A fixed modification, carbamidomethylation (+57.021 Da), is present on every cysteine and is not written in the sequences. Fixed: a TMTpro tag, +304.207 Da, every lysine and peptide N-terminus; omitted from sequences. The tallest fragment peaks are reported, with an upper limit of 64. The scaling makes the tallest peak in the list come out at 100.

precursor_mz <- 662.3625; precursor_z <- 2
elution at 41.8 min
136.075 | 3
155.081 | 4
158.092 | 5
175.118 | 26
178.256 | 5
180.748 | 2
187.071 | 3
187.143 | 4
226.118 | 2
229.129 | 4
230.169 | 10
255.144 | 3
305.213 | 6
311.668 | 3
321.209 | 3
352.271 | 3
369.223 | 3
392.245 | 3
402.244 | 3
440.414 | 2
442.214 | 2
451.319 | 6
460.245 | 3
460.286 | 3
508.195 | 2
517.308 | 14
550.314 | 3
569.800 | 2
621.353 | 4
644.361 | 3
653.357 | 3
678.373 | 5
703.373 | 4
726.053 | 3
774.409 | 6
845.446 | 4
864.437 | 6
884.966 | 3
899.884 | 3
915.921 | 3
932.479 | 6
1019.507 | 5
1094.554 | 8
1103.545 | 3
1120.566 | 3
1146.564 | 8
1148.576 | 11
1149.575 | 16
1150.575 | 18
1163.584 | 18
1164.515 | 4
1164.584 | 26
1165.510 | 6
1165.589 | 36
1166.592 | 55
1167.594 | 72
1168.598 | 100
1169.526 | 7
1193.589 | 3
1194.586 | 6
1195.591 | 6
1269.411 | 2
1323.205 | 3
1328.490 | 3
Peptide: SSAAGEGTLAR, 99%
Modifications: only the fixed ones
Calculated monoisotopic mass: 1322.7115 Da
Share of listed intensity explained: 17%
Backbone bonds with an ion: 8 of 10
From protein: Latent-transforming growth factor beta-binding protein 2 (LTBP2, Q14767)
Position in protein: 249-259
Measured neutral mass: 1322.710 Da
Order taken from the database: T8-A10
Assignments: y1 (175.118), y5 (517.308), y10 (932.479), y8 (774.409), b7 (864.437), whole tag (305.213), y1-NH3 (158.092), b5 (678.373), b4 (621.353), y9 (845.446), y7 (703.373), y2-NH3 (229.129), b1 (392.245), p-H2O 2+ (653.357), b3 (550.314), y4 (460.286)

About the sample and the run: The material is from Homo sapiens. Sample details: strain: IMR-90; material: lung fibroblast culture supernatant (secretome); method: TMT multiplexed, Orbitrap Fusion Lumos; extract: tryptic peptides. Proteins were proteolysed with trypsin.